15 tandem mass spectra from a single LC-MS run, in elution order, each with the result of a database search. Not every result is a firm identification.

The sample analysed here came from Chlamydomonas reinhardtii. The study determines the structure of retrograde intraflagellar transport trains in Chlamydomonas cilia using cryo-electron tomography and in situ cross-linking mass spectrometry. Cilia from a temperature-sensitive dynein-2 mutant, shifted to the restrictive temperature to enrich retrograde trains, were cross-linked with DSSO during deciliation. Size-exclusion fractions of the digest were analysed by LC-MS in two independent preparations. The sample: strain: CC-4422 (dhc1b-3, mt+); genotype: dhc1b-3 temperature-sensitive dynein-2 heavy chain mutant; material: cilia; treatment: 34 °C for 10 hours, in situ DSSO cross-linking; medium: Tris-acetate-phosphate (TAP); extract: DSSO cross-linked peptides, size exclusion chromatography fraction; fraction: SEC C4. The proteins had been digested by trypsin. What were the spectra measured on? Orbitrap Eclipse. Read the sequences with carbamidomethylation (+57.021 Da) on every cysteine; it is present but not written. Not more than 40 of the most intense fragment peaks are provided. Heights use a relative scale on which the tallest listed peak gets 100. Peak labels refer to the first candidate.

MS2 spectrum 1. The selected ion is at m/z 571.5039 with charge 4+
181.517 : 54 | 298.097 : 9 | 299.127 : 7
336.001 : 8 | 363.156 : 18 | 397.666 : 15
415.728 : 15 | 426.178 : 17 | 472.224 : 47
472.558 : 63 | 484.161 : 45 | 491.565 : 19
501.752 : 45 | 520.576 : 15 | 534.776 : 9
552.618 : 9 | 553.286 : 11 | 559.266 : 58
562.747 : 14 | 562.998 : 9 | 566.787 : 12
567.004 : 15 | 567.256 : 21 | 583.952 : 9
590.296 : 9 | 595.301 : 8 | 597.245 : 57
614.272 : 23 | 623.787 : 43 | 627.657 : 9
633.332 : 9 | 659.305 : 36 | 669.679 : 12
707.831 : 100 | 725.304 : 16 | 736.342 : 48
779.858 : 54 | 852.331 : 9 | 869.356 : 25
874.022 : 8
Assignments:
y7++	415.728
y9++	501.752
y10++	559.266
y11++	623.787
y12++	659.305
y13++	707.831
y13+++	472.224
y14++	736.342
y15++	779.858
b2	298.097
b4	484.161
b5	597.245
b5++	299.127
b6	725.304
b6++	363.156
b8	869.356
b7-H2O++	397.666
b8-NH3	852.331
b8-H2O++	426.178
precursor-H2O++++	567.004
precursor-NH3++++	567.256
y13+++ isotope	472.558
Sequences that fit: {"HCGELQSGPAEDGDVEREAAR": "strong"}
Modified residues: only the fixed ones
Elemental formula: C90H143N31O37S
Cleavages seen: 11 of 20
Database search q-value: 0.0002
Protein: Uncharacterized protein (CHLRE_04g217914v5, A0A2K3DTF4)
Residues whose order the peaks leave open: H1-C2, G3-E4, G13-D14, V15-R21

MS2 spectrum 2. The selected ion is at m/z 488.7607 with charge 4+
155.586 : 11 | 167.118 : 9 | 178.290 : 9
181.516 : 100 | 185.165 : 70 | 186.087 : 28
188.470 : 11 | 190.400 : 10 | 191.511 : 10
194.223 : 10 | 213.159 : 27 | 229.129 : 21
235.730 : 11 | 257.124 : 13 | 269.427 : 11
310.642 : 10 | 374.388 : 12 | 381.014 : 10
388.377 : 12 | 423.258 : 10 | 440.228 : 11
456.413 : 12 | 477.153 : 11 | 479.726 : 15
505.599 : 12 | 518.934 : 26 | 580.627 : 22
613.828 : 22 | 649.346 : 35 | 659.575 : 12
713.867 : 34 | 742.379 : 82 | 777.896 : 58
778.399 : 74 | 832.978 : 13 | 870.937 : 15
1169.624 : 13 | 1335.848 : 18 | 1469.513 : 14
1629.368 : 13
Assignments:
y10++	613.828
y11++	649.346
y12++	713.867
y13++	742.379
y14++	777.896
y14+++	518.934
y17+++	580.627
b2	213.159
a2	185.165
internal-GGA	186.087
internal-GGAA	257.124
y14++ isotope	778.399
Sequences that fit: {"LVGGAAGEALEQHRESSLK": "strong"}
Modified residues: none
Elemental formula: C82H138N26O29
Cleavages seen: 6 of 18
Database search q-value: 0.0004
Protein: Uncharacterized protein (CHLRE_04g215750v5, A0A2K3DTR4)
Residues whose order the peaks leave open: L1-V2, G3-A5, L10-K19

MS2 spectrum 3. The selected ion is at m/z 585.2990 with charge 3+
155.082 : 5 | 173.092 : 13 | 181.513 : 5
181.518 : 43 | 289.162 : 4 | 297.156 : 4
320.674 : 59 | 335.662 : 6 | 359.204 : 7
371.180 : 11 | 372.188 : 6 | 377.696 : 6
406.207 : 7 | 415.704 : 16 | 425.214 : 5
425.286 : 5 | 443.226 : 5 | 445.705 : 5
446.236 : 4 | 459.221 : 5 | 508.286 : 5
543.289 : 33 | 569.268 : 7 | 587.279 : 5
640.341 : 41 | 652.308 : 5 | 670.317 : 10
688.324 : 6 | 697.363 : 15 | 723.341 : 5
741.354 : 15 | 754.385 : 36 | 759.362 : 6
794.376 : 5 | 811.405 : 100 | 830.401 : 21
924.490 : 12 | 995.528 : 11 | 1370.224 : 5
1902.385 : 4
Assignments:
y3	359.204
y4	446.236
y5	543.289
y6	640.341
y6++	320.674
y7	697.363
y8	754.385
y8++	377.696
y9	811.405
y9++	406.207
y10	924.490
y11	995.528
b2	173.092
b5	372.188
b6	443.226
b8	587.279
b9	688.324
b10	759.362
b11	830.401
y9-NH3	794.376
b2-H2O	155.082
b6-H2O	425.214
b8-H2O	569.268
b9-H2O	670.317
b10-H2O	741.354
Sequences that fit: {"TAAGAAGSTAAIGGGPPSPSR": "very strong"}
Modified residues: none
Elemental formula: C72H120N24O27
Cleavages seen: 14 of 20
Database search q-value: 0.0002
Protein: Uncharacterized protein (CHLRE_01g040600v5, A0A2K3E7E5)
Residues whose order the peaks leave open: T1-A2, A3-A5, G7-S8, P19-R21

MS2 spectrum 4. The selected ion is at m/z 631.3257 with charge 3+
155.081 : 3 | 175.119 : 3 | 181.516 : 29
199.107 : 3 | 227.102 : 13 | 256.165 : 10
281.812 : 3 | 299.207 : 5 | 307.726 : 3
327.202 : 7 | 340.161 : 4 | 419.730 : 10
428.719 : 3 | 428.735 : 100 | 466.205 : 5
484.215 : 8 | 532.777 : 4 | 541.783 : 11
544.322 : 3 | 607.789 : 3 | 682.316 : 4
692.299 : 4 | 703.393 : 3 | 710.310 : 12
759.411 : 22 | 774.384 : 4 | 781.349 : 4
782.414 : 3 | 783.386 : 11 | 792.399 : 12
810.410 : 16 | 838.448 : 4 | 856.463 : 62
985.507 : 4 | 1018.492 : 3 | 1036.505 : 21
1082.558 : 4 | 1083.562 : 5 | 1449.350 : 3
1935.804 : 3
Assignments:
y1	175.119
y4	544.322
y7	759.411
y8	856.463
y8++	428.735
y9	985.507
y10	1082.558
y10++	541.783
y17++	783.386
b3	256.165
b4	327.202
b11	810.410
b13	1036.505
y8-H2O	838.448
y8-H2O++	419.730
y10-H2O++	532.777
y17-H2O++	774.384
b11-H2O	792.399
b13-H2O	1018.492
a4	299.207
a11	782.414
internal-PG	155.081
internal-PE-CO	199.107
internal-PE	227.102
internal-PGGGA	340.161
y10 isotope	1083.562
Sequences that fit: {"VGVAPGGGAGSPEPGGTQQLR": "strong"}
Modified residues: none
Elemental formula: C79H130N26O28
Cleavages seen: 8 of 20
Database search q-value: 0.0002
Protein: Uncharacterized protein (CHLRE_17g731001v5, A0A2K3CR03)
Residues whose order the peaks leave open: V1-V3, P5-S11, G15-T17, Q18-L20

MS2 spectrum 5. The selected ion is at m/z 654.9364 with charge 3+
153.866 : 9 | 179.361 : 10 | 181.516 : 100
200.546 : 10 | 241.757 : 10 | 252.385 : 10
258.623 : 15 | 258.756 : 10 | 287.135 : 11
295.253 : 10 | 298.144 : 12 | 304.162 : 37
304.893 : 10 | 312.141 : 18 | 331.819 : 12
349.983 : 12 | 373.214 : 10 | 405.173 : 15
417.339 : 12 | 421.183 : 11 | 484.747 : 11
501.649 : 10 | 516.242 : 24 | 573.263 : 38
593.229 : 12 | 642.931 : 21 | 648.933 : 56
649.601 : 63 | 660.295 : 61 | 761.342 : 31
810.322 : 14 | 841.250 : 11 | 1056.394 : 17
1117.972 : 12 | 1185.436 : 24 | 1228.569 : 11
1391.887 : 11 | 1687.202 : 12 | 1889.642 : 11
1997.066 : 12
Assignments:
y2	304.162
y4	516.242
y4++	258.623
y5	573.263
y5++	287.135
y6	660.295
y7	761.342
b5-H2O++	312.141
b7-NH3	810.322
b7-H2O++	405.173
b9-NH3	1056.394
b10-NH3	1185.436
precursor-H2O+++	648.933
internal-PHAD	421.183
Sequences that fit: {"QFMPHADMDETSGPDER": "strong"}
Modified residues: none
Elemental formula: C80H119N23O31S2
Cleavages seen: 5 of 16
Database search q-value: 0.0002
Protein: Uncharacterized protein (CHLRE_10g440550v5, A0A2K3DAH4)
Residues whose order the peaks leave open: Q1-E10, P14-D15, E16-R17

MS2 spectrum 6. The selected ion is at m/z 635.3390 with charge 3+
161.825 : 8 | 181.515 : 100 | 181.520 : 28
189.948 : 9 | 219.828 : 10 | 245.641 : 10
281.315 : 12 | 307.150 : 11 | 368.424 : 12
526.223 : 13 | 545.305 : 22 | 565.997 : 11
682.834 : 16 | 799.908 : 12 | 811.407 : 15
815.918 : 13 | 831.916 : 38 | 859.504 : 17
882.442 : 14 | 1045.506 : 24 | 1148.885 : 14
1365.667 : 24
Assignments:
y5	545.305
y7	811.407
y8	882.442
y9	1045.506
y12++	682.834
y15++	831.916
b8	859.504
b15++	815.918
Sequences that fit: {"KLAQVYGVYAEHAEAVR": "strong"}
Modified residues: none
Elemental formula: C86H134N24O25
Cleavages seen: 7 of 16
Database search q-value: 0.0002
Residues whose order the peaks leave open: K1-L2, A3-V5, Y6-V8, E11-H12, A13-A15, V16-R17

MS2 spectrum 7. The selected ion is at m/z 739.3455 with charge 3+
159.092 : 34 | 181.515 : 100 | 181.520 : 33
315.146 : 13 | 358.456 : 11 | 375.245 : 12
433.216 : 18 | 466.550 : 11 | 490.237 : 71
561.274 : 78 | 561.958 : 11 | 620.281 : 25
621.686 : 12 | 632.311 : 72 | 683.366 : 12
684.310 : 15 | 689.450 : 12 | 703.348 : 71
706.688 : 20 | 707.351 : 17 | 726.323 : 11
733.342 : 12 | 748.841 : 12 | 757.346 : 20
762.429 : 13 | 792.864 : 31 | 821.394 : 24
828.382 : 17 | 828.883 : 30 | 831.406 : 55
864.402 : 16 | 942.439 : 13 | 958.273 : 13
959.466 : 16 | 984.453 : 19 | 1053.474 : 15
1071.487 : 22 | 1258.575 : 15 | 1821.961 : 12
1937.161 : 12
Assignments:
y5	433.216
y6	490.237
y7	561.274
y8	632.311
y9	703.348
y10	831.406
y11	959.466
b8	707.351
b10	821.394
b11	984.453
b12	1071.487
b15++	757.346
b16++	792.864
b17++	828.382
y11-NH3	942.439
b12-H2O	1053.474
b13-H2O++	620.281
b14-H2O++	684.310
precursor-H2O+++	733.342
internal-WQ	315.146
immonium W	159.092
b17++ isotope	828.883
Sequences that fit: {"EGHGALAAGGYSWQQAAAGGGGSR": "strong"}
Modified residues: none
Elemental formula: C93H138N32O32
Cleavages seen: 11 of 23
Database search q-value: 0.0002
Protein: Calmodulin (CHLRE_12g509500v5, A0A2K3D2P2)
Residues whose order the peaks leave open: E1-A8, G20-R24

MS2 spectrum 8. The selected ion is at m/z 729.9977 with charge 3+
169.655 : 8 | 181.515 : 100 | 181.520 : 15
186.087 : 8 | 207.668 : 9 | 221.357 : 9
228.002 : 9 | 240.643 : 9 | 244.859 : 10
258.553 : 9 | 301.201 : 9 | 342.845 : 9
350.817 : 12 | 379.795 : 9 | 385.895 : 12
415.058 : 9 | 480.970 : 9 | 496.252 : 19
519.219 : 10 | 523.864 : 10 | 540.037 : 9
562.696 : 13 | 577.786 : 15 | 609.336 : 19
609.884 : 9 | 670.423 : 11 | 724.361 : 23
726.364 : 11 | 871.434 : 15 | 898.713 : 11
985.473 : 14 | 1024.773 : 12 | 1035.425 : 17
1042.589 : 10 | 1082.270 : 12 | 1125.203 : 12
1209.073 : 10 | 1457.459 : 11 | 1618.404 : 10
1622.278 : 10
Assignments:
y4	496.252
y5	609.336
y6	724.361
y7	871.434
y8	985.473
b2	186.087
b5	519.219
b9	1035.425
Sequences that fit: {"GQSVM(+15.99)QCIDPANFDIYTGR": "strong"}
Modified residues: oxidation on M5
Elemental formula: C92H142N26O32S2
Cleavages seen: 8 of 18
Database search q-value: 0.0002
Protein: Uncharacterized protein (CHLRE_07g321400v5, A0A2K3DJ22)
Residues whose order the peaks leave open: G1-Q2, S3-M5, Q6-D9, P10-A11, Y16-R19

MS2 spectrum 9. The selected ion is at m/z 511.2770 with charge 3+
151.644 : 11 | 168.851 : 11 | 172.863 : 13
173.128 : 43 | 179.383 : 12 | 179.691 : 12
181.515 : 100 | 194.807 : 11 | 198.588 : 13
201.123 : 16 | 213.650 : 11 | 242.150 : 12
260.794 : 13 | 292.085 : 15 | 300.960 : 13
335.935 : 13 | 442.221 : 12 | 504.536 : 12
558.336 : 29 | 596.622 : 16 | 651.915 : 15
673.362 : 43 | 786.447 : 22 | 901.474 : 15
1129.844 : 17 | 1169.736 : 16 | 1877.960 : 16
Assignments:
y5	558.336
y6	673.362
y7	786.447
y8	901.474
b2	201.123
a2	173.128
Sequences that fit: {"TVAVM(+15.99)LDLDGNVLR": "strong"}
Modified residues: oxidation on M5
Elemental formula: C65H114N18O22S
Cleavages seen: 5 of 13
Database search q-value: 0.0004
Protein: Pyruvate kinase (CHLRE_05g234700v5, A0A2K3DST4)
Residues whose order the peaks leave open: T1-V2, A3-L6, G10-R14

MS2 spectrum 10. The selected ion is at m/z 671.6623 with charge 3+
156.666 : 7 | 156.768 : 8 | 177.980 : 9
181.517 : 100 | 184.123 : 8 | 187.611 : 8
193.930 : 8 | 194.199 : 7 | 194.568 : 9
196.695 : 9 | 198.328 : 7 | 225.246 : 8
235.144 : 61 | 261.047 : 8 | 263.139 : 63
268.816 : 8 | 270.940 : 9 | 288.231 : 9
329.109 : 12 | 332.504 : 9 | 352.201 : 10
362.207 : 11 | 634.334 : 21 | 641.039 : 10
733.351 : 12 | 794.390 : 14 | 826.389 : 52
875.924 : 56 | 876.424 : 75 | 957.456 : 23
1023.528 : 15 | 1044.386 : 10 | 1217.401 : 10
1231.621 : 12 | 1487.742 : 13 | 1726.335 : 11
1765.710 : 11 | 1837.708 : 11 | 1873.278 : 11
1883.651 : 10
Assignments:
y5	634.334
y8	1023.528
y10	1231.621
y12++	733.351
y13++	826.389
y14++	875.924
y15++	957.456
b2	263.139
b3	362.207
y13-CH4SO++	794.390
a2	235.144
y14++ isotope	876.424
Sequences that fit: {"VYVWSM(+15.99)HAEFLTNLMR": "strong"}
Modified residues: oxidation on M6
Elemental formula: C92H137N23O24S2
Cleavages seen: 7 of 15
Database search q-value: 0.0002
Protein: Ion transport domain-containing protein (CHLRE_10g434600v5, A0A2K3DA34)
Residues whose order the peaks leave open: S5-M6, H7-A8, E9-L11, T12-R16

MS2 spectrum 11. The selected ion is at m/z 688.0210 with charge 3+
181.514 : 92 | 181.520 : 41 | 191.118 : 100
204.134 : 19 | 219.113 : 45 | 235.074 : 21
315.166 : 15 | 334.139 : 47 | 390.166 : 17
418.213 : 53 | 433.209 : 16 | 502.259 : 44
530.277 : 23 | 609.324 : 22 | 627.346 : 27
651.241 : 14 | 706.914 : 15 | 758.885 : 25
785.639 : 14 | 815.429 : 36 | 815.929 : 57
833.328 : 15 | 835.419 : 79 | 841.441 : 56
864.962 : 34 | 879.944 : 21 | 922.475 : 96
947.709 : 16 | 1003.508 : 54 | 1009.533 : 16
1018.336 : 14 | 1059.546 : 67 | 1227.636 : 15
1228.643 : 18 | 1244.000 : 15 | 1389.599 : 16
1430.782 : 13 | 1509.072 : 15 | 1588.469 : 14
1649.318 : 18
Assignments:
y2	204.134
y5	609.324
y7	835.419
y7++	418.213
y9	1003.508
y9++	502.259
y13++	758.885
y14++	815.429
y15++	864.962
y16++	922.475
b2	219.113
b3	334.139
b4	433.209
b9	1059.546
b9++	530.277
b11	1227.636
y3-H2O	315.166
a2	191.118
internal-PEY	390.166
y14++ isotope	815.929
b11 isotope	1228.643
Sequences that fit: {"AFDVLERLDPAPEYLEGK": "strong"}
Modified residues: none
Elemental formula: C94H144N22O30
Cleavages seen: 8 of 17
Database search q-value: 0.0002
Residues whose order the peaks leave open: A1-F2, E6-D9, P10-A11, P12-E13, Y14-E16, G17-K18

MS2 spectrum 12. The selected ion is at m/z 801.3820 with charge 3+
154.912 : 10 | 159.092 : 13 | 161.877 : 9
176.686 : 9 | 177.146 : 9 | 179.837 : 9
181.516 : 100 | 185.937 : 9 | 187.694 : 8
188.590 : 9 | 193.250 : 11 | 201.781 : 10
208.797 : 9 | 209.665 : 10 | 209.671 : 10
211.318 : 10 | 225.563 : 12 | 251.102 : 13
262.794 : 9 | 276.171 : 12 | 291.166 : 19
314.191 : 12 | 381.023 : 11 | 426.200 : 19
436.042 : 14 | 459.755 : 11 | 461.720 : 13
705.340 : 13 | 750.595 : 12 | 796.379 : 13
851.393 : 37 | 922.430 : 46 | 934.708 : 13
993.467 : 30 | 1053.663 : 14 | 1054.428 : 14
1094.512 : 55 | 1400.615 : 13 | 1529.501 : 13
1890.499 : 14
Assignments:
y3	291.166
y8	851.393
y8++	426.200
y10	993.467
y11	1094.512
b2	276.171
b8	922.430
b8++	461.720
b12++	705.340
immonium W	159.092
Sequences that fit: {"FKPSEAFDSWLTAACTEAVGSK": "strong"}
Modified residues: only the fixed ones
Elemental formula: C107H160N26O35S
Cleavages seen: 6 of 21
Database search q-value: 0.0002
Protein: Extradiol ring-cleavage dioxygenase class III enzyme subunit B domain-containing protein (CHLRE_09g408600v5, A0A2K3DFG1)
Residues whose order the peaks leave open: F1-K2, P3-D8, S9-L11, C15-V19, G20-K22

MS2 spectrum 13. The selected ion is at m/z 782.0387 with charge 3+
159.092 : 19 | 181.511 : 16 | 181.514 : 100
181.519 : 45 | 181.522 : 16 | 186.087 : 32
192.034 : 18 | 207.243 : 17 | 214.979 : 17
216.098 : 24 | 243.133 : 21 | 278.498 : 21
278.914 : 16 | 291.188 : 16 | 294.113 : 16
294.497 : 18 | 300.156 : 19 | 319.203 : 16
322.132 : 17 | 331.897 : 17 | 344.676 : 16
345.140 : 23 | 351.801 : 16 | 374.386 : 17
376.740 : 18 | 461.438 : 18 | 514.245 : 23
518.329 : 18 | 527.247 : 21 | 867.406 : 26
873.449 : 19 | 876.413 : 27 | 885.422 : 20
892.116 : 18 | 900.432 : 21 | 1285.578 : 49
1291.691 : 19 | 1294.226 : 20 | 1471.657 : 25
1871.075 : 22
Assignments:
y8	873.449
y15++	900.432
b2	216.098
b3	345.140
b11	1285.578
b12	1471.657
y2-NH3	243.133
y3-NH3	300.156
b5-H2O	527.247
immonium W	159.092
Sequences that fit: {"TNETVWDRPADWPVTMQGQI": "strong"}
Modified residues: none
Elemental formula: C103H154N28O33S
Cleavages seen: 5 of 19
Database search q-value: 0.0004
Protein: Uncharacterized protein (CHLRE_04g231124v5, A8JIB8)
Residues whose order the peaks leave open: T1-N2, T4-V5, W6-D11, P13-I20

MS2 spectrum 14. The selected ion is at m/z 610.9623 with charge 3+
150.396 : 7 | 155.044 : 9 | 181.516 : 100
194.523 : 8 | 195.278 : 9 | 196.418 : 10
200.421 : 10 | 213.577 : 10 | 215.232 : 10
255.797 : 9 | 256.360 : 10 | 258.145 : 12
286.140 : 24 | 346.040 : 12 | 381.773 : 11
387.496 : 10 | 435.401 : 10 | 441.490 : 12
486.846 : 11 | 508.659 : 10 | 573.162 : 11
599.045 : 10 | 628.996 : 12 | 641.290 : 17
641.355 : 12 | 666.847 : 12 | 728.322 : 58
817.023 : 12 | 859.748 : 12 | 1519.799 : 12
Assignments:
y5	641.290
y6	728.322
b3	286.140
b2-H2O	155.044
a3	258.145
Sequences that fit: {"DGLLAELDYLSSYSER": "weak"}

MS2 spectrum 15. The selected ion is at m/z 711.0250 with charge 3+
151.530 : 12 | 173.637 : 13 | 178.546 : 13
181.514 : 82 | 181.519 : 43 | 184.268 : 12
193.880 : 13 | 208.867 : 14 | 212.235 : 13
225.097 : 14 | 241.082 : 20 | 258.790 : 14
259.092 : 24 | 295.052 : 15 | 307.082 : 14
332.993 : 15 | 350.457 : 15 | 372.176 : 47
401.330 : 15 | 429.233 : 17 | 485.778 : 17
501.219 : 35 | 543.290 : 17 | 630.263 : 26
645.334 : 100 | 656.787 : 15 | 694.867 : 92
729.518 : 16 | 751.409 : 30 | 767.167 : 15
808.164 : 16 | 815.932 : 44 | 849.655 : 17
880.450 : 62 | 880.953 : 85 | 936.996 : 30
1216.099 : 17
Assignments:
y7++	429.233
y9++	543.290
y11++	645.334
y12++	694.867
y13++	751.409
y14++	815.932
y15++	880.450
y16++	936.996
b2	259.092
b3	372.176
b4	501.219
b5	630.263
b2-H2O	241.082
y15++ isotope	880.953
Sequences that fit: {"(+42.01)-SELEELVGFLDNSRPEVR": "strong"}
Modified residues: acetylation on the N-terminus
Elemental formula: C92H147N25O33
Cleavages seen: 8 of 17
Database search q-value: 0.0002
Protein: Protein HGH1 homolog (CHLRE_10g437100v5, A8IGB6)
Residues whose order the peaks leave open: S1-E2, G8-F9, L10-D11, N12-R18